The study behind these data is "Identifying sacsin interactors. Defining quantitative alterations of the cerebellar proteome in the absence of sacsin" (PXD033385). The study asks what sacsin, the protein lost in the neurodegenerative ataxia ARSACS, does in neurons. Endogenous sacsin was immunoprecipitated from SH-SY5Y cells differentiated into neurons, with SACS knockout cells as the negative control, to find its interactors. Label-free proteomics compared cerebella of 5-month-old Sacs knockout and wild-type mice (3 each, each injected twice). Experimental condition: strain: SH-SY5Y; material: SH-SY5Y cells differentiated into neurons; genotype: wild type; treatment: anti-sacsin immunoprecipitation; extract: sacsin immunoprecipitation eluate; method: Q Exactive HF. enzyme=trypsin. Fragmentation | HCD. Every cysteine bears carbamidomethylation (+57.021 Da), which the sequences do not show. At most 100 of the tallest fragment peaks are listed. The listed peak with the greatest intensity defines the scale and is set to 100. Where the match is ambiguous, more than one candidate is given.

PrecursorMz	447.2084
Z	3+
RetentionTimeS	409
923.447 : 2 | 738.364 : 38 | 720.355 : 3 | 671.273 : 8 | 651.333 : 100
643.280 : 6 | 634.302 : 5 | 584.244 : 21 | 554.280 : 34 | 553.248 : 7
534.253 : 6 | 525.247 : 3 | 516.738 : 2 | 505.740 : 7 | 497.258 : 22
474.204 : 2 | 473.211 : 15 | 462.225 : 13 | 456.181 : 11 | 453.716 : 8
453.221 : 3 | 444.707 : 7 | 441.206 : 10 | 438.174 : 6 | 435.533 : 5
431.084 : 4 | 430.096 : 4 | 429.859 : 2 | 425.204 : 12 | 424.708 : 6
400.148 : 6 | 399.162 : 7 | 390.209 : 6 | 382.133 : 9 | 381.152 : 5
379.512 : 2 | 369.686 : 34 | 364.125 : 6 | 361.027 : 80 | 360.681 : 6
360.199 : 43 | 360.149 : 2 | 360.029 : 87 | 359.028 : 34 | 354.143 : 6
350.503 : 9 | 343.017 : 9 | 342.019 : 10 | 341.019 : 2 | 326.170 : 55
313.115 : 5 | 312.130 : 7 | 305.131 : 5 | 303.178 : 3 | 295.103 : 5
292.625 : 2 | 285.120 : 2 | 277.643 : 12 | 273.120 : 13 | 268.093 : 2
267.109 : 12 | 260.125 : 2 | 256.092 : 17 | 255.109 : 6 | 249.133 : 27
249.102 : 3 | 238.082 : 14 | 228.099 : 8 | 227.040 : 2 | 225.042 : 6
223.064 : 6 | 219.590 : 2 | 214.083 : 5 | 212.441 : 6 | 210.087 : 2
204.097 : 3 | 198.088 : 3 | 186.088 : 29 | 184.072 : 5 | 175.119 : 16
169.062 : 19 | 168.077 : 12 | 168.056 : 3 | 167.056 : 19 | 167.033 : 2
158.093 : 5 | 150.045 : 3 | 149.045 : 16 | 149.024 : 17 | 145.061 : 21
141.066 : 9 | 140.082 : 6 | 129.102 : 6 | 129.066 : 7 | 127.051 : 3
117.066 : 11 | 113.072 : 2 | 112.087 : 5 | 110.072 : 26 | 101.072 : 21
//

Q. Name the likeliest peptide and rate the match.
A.
* QGSGSGQSPGHGQR, probability 99%

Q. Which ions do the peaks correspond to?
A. 175.119 (y1+), 303.178 (y2+), 360.199 (y3+), 497.258 (y4+), 249.133 (y4++), 554.280 (y5+), 277.643 (y5++), 651.333 (y6+), 326.170 (y6++), 738.364 (y7+), 369.686 (y7++), 923.447 (y9+), 462.225 (y9++), 505.740 (y10++), 534.253 (y11++), 186.088 (b2+), 273.120 (b3+), 634.302 (y6-NH3+), 720.355 (y7-H2O+), 360.681 (y7-H2O++), 424.708 (y8-H2O++), 425.204 (y8-NH3++), 453.221 (y9-H2O++), 453.716 (y9-NH3++), 525.247 (y11-H2O++), 168.077 (b2-H2O+), 169.062 (b2-NH3+), 255.109 (b3-H2O+), 256.092 (b3-NH3+), 312.130 (b4-H2O+), 313.115 (b4-NH3+), 399.162 (b5-H2O+), 400.148 (b5-NH3+), 456.181 (b6-H2O+), 584.244 (b7-H2O+), 671.273 (b8-H2O+), 101.072 (a1+), 158.093 (a2+), 441.206 (prec-H2O+++), 117.066 (int. GS-CO), 127.051 (int. GS-H2O), 145.061 (int. GS), 360.149 (int. SGQS), 110.072 (imm. H), 112.087 (imm. R-NH3)

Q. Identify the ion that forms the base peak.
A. Peak m/z 651.333 -> y6+: the last 6 residues (PGHGQR), charge 1+.